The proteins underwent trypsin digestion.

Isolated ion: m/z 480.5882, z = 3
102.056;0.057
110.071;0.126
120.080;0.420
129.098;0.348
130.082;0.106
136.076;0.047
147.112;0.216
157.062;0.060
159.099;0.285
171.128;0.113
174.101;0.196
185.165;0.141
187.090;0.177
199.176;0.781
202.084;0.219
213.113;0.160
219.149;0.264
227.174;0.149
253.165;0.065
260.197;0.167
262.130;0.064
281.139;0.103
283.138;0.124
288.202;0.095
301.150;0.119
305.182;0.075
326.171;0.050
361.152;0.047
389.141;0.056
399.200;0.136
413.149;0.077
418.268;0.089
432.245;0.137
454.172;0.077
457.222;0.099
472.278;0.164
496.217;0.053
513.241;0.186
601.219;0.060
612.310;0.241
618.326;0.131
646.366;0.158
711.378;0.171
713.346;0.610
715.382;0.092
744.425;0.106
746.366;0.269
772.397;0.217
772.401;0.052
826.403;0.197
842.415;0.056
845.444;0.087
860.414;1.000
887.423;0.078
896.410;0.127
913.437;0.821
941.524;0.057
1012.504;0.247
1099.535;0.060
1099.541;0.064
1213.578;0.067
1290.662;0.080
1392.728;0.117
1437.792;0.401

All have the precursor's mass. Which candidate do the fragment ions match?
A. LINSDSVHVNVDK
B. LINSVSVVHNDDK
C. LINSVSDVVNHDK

Candidate C.

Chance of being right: 0.99
Peak assignments: y_8 = 913.437 | y_9 = 1012.504 | y_5 = 612.310 | y_1 = 147.112 | y_7 = 826.403 | y_4 = 513.241 | y_6 = 711.378 | b_2 = 227.174 | y_3 = 399.200 | y_8-17 = 896.410 | H immonium = 110.071 | int. NSV-18 = 283.138 | int. NSV = 301.150 | y_8^2 = 457.222 | y_11 = 1213.578 | y_10 = 1099.535 | y_4-17 = 496.217